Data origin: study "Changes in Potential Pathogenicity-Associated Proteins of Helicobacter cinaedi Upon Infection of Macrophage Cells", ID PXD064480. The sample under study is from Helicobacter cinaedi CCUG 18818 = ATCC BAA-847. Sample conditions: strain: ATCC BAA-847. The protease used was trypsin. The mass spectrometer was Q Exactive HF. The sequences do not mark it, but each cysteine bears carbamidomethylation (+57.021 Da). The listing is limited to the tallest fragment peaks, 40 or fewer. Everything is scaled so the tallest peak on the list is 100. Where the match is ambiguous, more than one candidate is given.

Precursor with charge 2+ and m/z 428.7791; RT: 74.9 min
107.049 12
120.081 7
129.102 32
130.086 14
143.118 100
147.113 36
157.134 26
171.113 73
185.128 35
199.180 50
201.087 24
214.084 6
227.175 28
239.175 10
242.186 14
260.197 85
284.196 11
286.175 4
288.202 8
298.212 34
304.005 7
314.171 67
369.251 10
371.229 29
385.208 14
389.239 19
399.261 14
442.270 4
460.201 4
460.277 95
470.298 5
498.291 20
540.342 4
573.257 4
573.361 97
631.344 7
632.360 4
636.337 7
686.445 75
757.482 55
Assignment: VAIIAELK - confident
Mods: none
Molecular formula: C40H73N9O11
Calculated mass: 855.5430 Da
Precursor mass error: +0.8 ppm
Matched intensity: 88%
Bond coverage: 7 of 7
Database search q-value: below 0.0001
Protein's organism: Helicobacter cinaedi
Measured neutral mass: 855.544 Da
Order not shown by the fragments: none
Peak identities: 143.118 is a2, 573.361 is y5, 460.277 is y4, 260.197 is y2, 686.445 is y6, 171.113 is b2, 314.171 is internal IAE, 757.482 is y7, 199.180 is internal II-28, 147.113 is y1, 185.128 is internal AI, 298.212 is internal AII, 129.102 is y1-18, 371.229 is y3-18, 227.175 is internal II, 157.134 is internal AI-28, 201.087 is internal AE, 389.239 is y3, 242.186 is y2-18, 130.086 is y1-17, 284.196 is b3, 369.251 is internal AIIA, 442.270 is y4-18